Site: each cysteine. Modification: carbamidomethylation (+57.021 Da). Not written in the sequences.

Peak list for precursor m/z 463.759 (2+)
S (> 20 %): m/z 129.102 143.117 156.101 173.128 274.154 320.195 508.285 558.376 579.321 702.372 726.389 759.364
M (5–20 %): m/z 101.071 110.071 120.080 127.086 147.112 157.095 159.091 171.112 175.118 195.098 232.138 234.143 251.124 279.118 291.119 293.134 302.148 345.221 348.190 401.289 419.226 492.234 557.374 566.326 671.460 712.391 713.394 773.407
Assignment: K(lac)FAYLGR - leaning
Marked peaks: 120.080 is immonium F, 143.117 is internal LG-CO, 171.112 is internal LG, 173.128 is a1+, 175.118 is y1+, 232.138 is y2+, 320.195 is a2+, 345.221 is y3+, 348.190 is b2+, 419.226 is b3+, 508.285 is y4+, 579.321 is y5+, 726.389 is y6+

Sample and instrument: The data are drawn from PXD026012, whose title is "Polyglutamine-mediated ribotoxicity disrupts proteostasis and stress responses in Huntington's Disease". Organisms in this study: Homo sapiens and Mus musculus. Recorded for this sample: method: HCD, Orbitrap MS/MS peak list (MaxQuant). Digested with trypsin. Charge deconvolution was applied to those fragments whose charge was readable.